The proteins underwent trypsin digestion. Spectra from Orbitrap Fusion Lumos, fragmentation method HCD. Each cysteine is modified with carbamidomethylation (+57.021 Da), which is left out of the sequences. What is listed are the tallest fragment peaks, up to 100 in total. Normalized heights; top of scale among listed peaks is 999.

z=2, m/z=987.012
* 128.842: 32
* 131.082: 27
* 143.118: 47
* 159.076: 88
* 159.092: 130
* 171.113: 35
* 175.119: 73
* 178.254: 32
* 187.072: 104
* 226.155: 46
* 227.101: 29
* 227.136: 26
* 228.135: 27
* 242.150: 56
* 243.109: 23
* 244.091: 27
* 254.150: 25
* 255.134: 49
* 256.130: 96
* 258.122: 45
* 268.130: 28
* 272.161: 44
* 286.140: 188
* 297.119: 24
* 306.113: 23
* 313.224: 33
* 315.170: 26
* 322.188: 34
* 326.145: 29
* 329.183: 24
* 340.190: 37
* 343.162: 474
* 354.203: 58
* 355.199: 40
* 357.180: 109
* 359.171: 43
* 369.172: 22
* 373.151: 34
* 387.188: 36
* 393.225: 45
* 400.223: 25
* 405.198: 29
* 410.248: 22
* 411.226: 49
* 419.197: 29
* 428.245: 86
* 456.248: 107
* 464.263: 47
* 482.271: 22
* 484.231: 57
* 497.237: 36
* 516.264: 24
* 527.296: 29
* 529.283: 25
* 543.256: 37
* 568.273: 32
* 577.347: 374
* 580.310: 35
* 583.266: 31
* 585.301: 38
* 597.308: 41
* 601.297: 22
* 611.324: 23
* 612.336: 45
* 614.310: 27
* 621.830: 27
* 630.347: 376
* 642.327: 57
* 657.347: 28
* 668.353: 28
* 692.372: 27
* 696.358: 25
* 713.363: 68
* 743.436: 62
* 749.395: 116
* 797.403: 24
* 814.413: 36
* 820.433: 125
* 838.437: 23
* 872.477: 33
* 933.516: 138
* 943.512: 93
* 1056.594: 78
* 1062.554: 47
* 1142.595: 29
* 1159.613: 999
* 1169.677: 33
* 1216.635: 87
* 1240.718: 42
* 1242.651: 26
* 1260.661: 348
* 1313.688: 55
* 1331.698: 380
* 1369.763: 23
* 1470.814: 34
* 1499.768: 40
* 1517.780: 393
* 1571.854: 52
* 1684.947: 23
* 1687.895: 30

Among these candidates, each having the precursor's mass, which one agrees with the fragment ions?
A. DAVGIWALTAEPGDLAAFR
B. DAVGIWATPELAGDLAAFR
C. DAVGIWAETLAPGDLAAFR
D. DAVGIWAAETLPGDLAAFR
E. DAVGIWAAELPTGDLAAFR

Candidate B: DAVGIWATPELAGDLAAFR.

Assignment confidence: 0.99
Peak assignments: 143.118: int. AV-CO, 159.076: a2, 159.092: imm W, 171.113: int. AV, 175.119: y1, 187.072: b2, 227.101: int. PE, 228.135: int. AVG, 242.150: int. LAG, 268.130: b3-H2O, 286.140: b3, 322.188: y2, 340.190: int. PEL, 343.162: b4, 357.180: int. LAGD, 359.171: int. WAT, 393.225: y3, 411.226: int. PELA, 456.248: b5, 464.263: y4, 577.347: y5, 580.310: y11++, 621.830: y12-H2O++, 642.327: b6, 657.347: y13-H2O++, 692.372: y6, 713.363: b7, 749.395: y7, 814.413: b8, 820.433: y8, 933.516: y9, 1062.554: y10, 1142.595: y11-NH3, 1159.613: y11, 1242.651: y12-H2O, 1260.661: y12, 1313.688: y13-H2O, 1331.698: y13, 1499.768: y14-H2O, 1517.780: y14, 1687.895: y16